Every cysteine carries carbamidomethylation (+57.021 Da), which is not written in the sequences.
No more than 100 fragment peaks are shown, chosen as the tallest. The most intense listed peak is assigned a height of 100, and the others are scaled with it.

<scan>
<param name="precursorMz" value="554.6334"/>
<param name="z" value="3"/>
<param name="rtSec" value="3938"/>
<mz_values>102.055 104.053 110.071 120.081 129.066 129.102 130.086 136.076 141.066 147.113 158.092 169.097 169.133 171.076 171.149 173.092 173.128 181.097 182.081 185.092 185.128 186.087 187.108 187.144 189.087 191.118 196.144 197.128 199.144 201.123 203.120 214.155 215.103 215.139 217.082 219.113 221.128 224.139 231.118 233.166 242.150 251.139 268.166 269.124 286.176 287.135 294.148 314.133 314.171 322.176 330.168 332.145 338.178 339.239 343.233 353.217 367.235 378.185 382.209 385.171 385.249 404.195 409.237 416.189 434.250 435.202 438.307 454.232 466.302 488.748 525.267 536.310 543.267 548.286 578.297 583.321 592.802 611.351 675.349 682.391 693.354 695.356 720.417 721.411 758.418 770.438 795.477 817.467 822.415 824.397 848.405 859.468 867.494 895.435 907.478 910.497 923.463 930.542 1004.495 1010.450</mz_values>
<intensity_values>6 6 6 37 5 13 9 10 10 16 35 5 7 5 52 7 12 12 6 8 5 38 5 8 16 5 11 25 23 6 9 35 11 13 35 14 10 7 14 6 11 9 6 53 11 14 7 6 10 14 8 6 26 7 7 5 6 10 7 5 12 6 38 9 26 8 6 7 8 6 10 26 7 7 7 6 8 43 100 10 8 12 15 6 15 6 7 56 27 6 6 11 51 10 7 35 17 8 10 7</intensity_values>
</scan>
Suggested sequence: SEIATTELPPTHPIR
Confidence: 0.65
Alternative assignments: none
Neutral mass: 1660.878 Da
Ion assignments: y3+ at 385.249 | y6+ at 720.417 | y7+ at 817.467 | y7++ at 409.237 | y8+ at 930.542 | b2+ at 217.082 | b3+ at 330.168 | y1-NH3+ at 158.092 | a2+ at 189.087 | immonium E at 102.055 | immonium H at 110.071

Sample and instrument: Enzyme: trypsin. Fragmentation technique: HCD.